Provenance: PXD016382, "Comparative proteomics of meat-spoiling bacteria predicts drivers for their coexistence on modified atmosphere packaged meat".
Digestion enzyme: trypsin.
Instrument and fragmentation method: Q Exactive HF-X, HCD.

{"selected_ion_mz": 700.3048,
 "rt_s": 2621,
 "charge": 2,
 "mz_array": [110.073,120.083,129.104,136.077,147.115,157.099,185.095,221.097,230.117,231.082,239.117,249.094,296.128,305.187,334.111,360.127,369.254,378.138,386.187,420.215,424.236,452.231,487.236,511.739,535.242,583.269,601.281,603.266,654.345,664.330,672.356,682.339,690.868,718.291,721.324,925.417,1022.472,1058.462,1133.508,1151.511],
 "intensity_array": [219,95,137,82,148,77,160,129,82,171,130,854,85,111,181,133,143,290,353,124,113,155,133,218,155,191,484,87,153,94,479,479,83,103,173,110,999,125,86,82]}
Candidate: M(+15.99)TEPGFWDDGTK (0.99)
Monoisotopic mass: 1398.5762 Da; Intensity explained: 53%; Bonds covered: 8 of 11; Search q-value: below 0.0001; Protein: Peptide chain release factor 2 (prfB, A0AAW8RFD1); Organism: Carnobacterium divergens
Assignments:
147.12: y1+
305.19: y3+
420.22: y4+
535.24: y5+
721.32: y6+
925.42: y8+
1022.47: y9+
511.74: y9++
1151.51: y10+
249.09: b2+
378.14: b3+
129.10: y1-H2O+
1133.51: y10-H2O+
185.10: b2-CH4SO+
231.08: b2-H2O+
360.13: b3-H2O+
221.10: a2+
603.27: internal PGFWD
718.29: internal PGFWDD
120.08: Imm-F